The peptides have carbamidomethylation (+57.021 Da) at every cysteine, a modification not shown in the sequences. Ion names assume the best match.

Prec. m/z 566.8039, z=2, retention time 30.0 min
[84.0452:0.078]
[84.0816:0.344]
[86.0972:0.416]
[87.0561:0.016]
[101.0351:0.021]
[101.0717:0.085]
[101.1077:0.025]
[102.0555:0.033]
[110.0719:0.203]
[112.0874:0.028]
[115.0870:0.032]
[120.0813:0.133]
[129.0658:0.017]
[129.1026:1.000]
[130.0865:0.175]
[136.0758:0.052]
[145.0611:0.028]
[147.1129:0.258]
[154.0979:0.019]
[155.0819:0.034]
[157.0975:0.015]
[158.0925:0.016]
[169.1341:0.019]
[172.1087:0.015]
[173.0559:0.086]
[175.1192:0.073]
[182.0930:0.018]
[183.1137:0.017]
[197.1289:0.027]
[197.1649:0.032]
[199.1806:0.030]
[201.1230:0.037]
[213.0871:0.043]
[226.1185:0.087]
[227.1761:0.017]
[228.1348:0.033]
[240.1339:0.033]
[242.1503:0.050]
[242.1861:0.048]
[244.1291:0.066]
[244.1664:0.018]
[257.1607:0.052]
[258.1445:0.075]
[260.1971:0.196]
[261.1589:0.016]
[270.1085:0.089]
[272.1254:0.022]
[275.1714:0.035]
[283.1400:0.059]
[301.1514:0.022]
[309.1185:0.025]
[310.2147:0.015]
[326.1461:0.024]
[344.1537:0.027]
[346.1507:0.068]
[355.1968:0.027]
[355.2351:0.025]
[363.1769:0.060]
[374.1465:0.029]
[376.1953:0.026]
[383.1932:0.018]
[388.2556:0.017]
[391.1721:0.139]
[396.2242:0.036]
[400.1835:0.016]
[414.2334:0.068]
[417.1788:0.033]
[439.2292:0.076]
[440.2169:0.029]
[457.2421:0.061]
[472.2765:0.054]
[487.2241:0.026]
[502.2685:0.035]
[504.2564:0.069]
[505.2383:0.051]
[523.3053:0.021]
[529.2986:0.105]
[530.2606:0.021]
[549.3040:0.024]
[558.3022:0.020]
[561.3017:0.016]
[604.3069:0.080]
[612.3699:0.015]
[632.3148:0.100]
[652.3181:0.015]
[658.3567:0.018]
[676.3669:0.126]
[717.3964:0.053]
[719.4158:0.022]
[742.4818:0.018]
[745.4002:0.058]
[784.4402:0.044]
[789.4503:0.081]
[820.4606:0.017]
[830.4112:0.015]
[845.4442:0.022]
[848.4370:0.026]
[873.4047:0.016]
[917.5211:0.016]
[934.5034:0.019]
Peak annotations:
- y_1, 147.1129
- y_2, 260.1971
- y_4, 472.2765
- y_5, 529.2986
- y_6, 676.3669
- y_7, 789.4503
- b_1, 101.0351
- b_3, 344.1537
- b_4, 457.2421
- b_5, 604.3069
- b_8, 873.4047
- y_1-H2O, 129.1026
- y_1-NH3, 130.0865
- y_2-H2O, 242.1861
- y_6-H2O, 658.3567
- b_3-H2O, 326.1461
- b_4-H2O, 439.2292
- b_4-NH3, 440.2169
- int(GPD), 270.1085
- int(GPDL), 383.1932
- int(FGPD), 417.1788
- Imm-K-NH3, 84.0816
- Imm-L/I, 86.0972
- Imm-K, 101.1077
- Imm-F, 120.0813
Putative peptide: (+43.01)-GDKLFGPDLK
Conf.: high
Modifications: carbamylation on the N-terminus | Elemental formula: C51H81N13O16 | Calculated mass: 1131.5924 Da | Bonds covered: 7 of 9 | From protein: Alpha-2-antiplasmin (SERPINF2, P08697) | Residues: 466-475 | Species: Homo sapiens

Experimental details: The origin of the sample is Homo sapiens. Experimental condition: material: lung tissue; clinical group: lung squamous cell carcinoma tumor; method: label-free LC-MS/MS, Q Exactive, basic reversed-phase fractionation; fraction: bRPLC fraction 10. Proteolysis: trypsin. Precursors were fragmented using HCD.